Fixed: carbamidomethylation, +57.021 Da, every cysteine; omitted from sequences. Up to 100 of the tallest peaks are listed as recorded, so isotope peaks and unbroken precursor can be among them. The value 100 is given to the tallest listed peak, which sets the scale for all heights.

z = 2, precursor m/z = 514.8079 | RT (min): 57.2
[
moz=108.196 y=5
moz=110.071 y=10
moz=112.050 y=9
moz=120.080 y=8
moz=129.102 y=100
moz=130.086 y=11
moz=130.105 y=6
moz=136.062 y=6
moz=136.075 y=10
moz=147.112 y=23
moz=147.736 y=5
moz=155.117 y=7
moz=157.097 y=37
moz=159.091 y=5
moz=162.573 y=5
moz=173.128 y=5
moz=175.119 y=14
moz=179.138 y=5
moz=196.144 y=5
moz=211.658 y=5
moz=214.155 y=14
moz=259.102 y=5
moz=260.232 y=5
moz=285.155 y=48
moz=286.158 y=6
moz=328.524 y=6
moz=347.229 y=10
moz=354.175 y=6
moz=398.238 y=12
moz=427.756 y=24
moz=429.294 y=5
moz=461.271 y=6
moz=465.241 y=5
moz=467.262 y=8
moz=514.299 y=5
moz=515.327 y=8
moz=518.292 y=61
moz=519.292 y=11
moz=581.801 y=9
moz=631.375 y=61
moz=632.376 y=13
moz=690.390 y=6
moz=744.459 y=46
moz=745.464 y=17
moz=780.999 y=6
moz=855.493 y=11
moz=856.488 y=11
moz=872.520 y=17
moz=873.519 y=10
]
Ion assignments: 147.112 y1+ +K, 347.229 y3+ +SI, 461.271 y4+ +N, 518.292 y5+ +G, 631.375 y6+ +L, 744.459 y7+ +L, 872.520 y8+ +Q, 157.097 b2+ +GV, 285.155 b3+ +Q, 398.238 b4+ +L, 130.086 y1-NH3+, 855.493 y8-NH3+, 427.756 y8-H2O++, 129.102 a2+, 259.102 internal GNS, 130.105 a2+ iso1, 286.158 b3+ iso1, 519.292 y5+ iso1, 632.376 y6+ iso1, 745.464 y7+ iso1, 856.488 y8-NH3+ iso1, 873.519 y8+ iso1
Candidates, best first:
1) GVQLLGNSIK: 0.99
Mods: none
Precursor error: -1.3 ppm
Matched intensity: 74%
Bonds covered: 7 of 9
Stretches of unproven order: G1-V2, S8-I9

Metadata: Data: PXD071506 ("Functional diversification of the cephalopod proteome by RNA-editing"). Organisms in this study: Homo sapiens and Doryteuthis pealeii. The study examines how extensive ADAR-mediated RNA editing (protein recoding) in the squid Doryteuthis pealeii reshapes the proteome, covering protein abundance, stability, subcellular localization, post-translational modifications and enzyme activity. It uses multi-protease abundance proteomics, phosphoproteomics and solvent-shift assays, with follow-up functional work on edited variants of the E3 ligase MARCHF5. The sample was digested using trypsin. Setup: Orbitrap Exploris 480, HCD.